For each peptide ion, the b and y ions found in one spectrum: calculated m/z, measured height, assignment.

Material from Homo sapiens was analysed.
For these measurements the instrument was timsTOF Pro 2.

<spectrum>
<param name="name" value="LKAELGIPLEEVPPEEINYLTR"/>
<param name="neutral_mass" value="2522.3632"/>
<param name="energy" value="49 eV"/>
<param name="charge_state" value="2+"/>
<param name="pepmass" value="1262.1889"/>
<mz_array>555.350 725.456 1134.579 1231.632 1292.746</mz_array>
<intensity_array>255 764 1000 491 382</intensity_array>
<ion>"b5" "b7" "y9" "y10" "b12"</ion>
</spectrum>

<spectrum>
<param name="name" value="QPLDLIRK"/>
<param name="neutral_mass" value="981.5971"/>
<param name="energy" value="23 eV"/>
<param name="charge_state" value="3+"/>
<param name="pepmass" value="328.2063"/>
<mz_array>303.214 416.298 454.230 529.382 567.314 644.409</mz_array>
<intensity_array>611 274 1000 327 89 398</intensity_array>
<ion>"y2" "y3" "b4" "y4" "b5" "y5"</ion>
</spectrum>

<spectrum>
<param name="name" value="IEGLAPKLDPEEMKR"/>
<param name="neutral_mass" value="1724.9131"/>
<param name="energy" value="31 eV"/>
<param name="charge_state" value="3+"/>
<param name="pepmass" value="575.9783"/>
<mz_array>243.134 300.155 509.255 573.303 621.829 657.348 742.401 789.392 806.922 904.419 1017.503 1145.598 1242.651</mz_array>
<intensity_array>689 905 311 419 743 1000 554 757 514 135 149 378 392</intensity_array>
<ion>"b2" "b3" "y8^2" "y9^2" "y10^2" "y11^2" "y13^2" "y6" "y14^2" "y7" "y8" "y9" "y10"</ion>
</spectrum>

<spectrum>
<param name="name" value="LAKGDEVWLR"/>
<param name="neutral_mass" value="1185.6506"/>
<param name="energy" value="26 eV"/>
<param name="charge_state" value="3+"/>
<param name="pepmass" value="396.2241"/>
<mz_array>288.203 313.223 474.282 485.272 501.772 573.351 614.314 702.393 874.442</mz_array>
<intensity_array>965 142 1000 478 478 788 841 177 195</intensity_array>
<ion>"y2" "b3" "y3" "b5" "y8^2" "y4" "b6" "y5" "y7"</ion>
</spectrum>

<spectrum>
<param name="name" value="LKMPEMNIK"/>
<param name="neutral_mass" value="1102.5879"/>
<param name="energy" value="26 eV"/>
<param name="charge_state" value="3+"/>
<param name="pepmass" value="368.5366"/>
<mz_array>260.197 365.685 373.227 374.240 731.376</mz_array>
<intensity_array>1000 124 381 299 103</intensity_array>
<ion>"y2" "b6^2" "b3" "y3" "y6"</ion>
</spectrum>

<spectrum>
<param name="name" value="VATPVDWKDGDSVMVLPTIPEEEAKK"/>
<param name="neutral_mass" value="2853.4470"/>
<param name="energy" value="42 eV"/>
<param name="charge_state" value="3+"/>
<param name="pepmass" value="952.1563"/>
<mz_array>272.160 346.245 468.282 571.309 583.309 604.330 627.851 685.833 742.905 751.353 769.388 800.887 830.425 857.429 897.483 943.509 956.480 1012.510 1043.540 1069.531 1136.580 1141.610 1254.694 1271.590 1292.154 1353.762 1370.659 1484.803 1501.699 1600.768</mz_array>
<intensity_array>400 184 440 1000 184 312 800 320 560 440 328 440 96 496 200 80 224 88 352 88 240 632 496 96 624 208 80 192 352 240</intensity_array>
<ion>"b3" "y3" "b5" "y10^2" "b6" "y5" "y11^2" "b13^2" "y13^2" "b14^2" "b7" "b15^2" "y7" "b16^2" "b8" "y8" "b18^2" "b9" "y19^2" "b10" "y20^2" "y10" "y11" "b12" "y23^2" "y12" "b13" "y13" "b14" "b15"</ion>
</spectrum>

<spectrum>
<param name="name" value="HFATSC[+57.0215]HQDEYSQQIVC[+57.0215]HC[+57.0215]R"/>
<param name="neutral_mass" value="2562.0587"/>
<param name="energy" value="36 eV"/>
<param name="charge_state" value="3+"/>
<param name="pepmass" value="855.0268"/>
<mz_array>285.135 485.203 486.729 542.717 550.758 607.238 632.239 675.806 688.770 731.308 732.286 796.315 844.392 860.344 861.870 916.886 930.399 972.450 1010.415 1053.931 1100.509 1139.973 1187.541 1194.981 1213.469 1213.507 1350.604 1594.674</mz_array>
<intensity_array>111 489 378 511 233 833 556 422 367 855 378 511 122 1000 433 400 567 111 133 456 233 544 233 122 544 467 878 122</intensity_array>
<ion>"b2" "b8^2" "y7^2" "b9^2" "y8^2" "b10^2" "y4" "y10^2" "b11^2" "y5" "b12^2" "b13^2" "y6" "b14^2" "y13^2" "b15^2" "y14^2" "y7" "y15^2" "y16^2" "y8" "y18^2" "y9" "b19^2" "b10" "y19^2" "y10" "y12"</ion>
</spectrum>